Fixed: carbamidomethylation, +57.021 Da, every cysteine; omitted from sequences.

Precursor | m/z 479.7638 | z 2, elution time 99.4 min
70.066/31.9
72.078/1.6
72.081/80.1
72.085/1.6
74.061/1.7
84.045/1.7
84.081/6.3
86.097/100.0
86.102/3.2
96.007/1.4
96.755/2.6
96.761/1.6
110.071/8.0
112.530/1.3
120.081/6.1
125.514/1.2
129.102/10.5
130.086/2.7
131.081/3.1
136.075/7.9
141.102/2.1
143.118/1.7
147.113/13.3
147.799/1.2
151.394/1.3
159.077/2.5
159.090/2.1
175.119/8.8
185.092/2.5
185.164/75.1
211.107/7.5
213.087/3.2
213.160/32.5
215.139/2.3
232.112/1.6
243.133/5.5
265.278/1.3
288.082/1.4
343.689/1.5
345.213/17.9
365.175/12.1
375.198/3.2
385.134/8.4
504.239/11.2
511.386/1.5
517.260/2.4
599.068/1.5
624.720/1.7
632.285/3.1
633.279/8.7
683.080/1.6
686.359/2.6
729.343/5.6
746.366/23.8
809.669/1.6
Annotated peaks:
- y1, 175.12
- y3, 375.20
- y4, 504.24
- y5, 633.28
- y6, 746.37
- b2, 213.16
- y6-NH3, 729.34
- y6-NH3++, 365.18
- a2, 185.16
- internal LE-CO, 215.14
- internal LE, 243.13
- imm(V), 72.08
- imm(E-H2O), 84.05
- imm(L/I), 86.10
Candidates: {"LVLEEAER": "confident"}
Mods: none; Chemical formula: C41H71N11O15; Precursor mass error: -0.1 ppm; Intensity explained: 67%; Bond coverage: 5 of 7; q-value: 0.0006; Protein match: T-complex protein 1 subunit delta (TRIADDRAFT_63418, B3SAB2); Residues: 389-396; Order not shown by the fragments: L1-V2, A6-E7

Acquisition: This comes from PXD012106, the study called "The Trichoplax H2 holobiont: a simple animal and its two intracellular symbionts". Species of origin: Trichoplax sp. H2. Recorded for this sample: material: whole animals. enzyme=trypsin. Recorded with HCD fragmentation (instrument: Q Exactive).